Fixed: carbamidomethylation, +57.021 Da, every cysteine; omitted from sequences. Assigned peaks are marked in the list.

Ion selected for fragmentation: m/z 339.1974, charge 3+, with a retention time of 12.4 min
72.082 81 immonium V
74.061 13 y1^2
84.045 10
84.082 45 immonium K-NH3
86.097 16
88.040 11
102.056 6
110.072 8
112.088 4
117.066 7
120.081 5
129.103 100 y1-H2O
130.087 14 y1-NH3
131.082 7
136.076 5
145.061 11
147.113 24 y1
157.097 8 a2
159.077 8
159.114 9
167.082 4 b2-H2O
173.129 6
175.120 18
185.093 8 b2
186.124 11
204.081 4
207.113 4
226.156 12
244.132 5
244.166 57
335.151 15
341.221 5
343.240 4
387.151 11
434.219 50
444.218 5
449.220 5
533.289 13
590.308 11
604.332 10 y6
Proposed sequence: PSVKPTSATK
Probability: 0.40
Close rivals: none close
Neutral mass: 1014.570 Da

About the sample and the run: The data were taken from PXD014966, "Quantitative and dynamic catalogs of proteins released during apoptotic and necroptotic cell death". The sample is from Homo sapiens. Urea denaturation and sonication, DTT reduction, iodoacetamide alkylation, LysC/trypsin overnight digestion, C18 StageTip cleanup; label-free LC-MS/MS on Orbitrap instruments. Recorded for this sample: time: 7 h; method: label-free. The proteins had been digested by trypsin. Fragmentation | HCD.